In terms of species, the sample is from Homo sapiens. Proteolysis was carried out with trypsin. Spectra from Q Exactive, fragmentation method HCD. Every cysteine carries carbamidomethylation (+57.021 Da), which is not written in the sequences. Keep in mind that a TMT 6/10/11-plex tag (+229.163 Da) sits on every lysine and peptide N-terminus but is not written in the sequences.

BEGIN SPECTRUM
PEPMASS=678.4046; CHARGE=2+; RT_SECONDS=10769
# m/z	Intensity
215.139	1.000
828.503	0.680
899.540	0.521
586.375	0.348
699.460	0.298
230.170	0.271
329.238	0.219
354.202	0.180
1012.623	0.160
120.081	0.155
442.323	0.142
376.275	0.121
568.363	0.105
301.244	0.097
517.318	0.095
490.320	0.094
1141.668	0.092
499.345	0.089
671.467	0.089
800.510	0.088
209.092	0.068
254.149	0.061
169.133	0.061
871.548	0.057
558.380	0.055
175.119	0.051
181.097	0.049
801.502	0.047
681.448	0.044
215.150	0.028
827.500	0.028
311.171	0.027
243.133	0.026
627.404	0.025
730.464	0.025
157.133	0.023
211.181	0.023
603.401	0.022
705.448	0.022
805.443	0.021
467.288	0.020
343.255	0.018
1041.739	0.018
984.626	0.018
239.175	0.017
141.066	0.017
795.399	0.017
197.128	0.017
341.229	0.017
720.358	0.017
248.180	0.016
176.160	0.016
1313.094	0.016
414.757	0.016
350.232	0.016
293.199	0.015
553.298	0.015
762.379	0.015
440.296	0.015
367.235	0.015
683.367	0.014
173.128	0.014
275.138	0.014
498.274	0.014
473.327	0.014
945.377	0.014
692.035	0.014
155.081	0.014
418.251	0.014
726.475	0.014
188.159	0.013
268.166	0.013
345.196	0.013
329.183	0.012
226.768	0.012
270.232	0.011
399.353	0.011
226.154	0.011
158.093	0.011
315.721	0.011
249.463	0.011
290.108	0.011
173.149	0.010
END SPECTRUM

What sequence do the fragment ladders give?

The precursor at m/z 678.4046 with charge 2+ has a neutral mass of 1354.795 Da.

b ladder as read from the N-terminus, with a proton (1.007) as the base:
b1 329.238: +328.231 = V with the terminal +229.16
b2 442.323: +113.085 = L/I
b3 499.345: +57.022 = G
b4 586.375: +87.030 = S
b5 699.460: +113.085 = L/I
b6 828.503: +129.043 = E
b7 899.540: +71.037 = A
b8 1012.623: +113.083 = L/I
b9 1141.668: +129.045 = E
What is left from the last b ion to MH+ less water: 196.12 = maybe P + V; order not shown

Partial sequence: VLGSLEALE<196.12>. L = Leu or Ile.

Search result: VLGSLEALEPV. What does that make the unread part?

196.12 = PV (calculated 196.121)
Peptide mass: 1354.791 Da (calculated).

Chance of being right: 0.99
Peak annotations:
y2-H2O+ 197.128
y2+ 215.139
cleaved tag 230.170
internal-LE 243.133
a1+ 301.244
b1+ 329.238
b2+ 442.323
b3+ 499.345
a4+ 558.380
b4-H2O+ 568.363
b4+ 586.375
a5+ 671.467
b5-H2O+ 681.448
b5+ 699.460
a6+ 800.510
b6+ 828.503
a7+ 871.548
b7+ 899.540
a8+ 984.626
b8+ 1012.623
b9+ 1141.668